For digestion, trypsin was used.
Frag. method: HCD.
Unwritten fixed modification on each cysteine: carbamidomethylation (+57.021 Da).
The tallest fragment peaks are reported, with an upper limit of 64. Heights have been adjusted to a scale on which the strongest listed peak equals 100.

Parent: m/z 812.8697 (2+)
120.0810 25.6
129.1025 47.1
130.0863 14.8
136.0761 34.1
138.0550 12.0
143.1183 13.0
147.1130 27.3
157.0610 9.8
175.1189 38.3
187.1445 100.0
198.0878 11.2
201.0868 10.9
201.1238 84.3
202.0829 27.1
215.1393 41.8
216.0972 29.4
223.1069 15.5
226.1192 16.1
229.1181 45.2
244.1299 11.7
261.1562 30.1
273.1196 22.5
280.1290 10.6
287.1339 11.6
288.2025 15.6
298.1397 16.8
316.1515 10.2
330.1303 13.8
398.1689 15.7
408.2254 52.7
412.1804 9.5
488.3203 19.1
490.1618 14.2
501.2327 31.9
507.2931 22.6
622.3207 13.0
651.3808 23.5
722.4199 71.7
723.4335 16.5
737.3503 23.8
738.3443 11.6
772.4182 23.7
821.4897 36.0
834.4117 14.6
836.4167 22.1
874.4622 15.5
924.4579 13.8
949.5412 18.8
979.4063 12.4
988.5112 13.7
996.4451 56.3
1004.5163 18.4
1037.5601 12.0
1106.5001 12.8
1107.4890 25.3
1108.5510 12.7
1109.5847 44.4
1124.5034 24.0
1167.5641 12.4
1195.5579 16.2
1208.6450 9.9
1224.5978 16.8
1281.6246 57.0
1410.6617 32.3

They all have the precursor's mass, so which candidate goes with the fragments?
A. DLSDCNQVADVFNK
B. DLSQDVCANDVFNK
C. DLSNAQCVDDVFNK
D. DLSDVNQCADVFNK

DLSNAQCVDDVFNK (C).

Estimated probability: 99%
Assignments:
  147.1130 y_1
  261.1562 y_2
  408.2254 y_3
  507.2931 y_4
  622.3207 y_5
  737.3503 y_6
  836.4167 y_7
  996.4451 y_8
  1124.5034 y_9
  229.1181 b_2
  316.1515 b_3
  501.2327 b_5
  129.1025 y_1-H2O
  130.0863 y_1-NH3
  244.1299 y_2-NH3
  1106.5001 y_9-H2O
  1107.4890 y_9-NH3
  298.1397 b_3-H2O
  412.1804 b_4-H2O
  201.1238 a_2
  273.1196 SNA internal
  330.1303 VDD internal
  490.1618 CVDD internal
  120.0810 imm(F)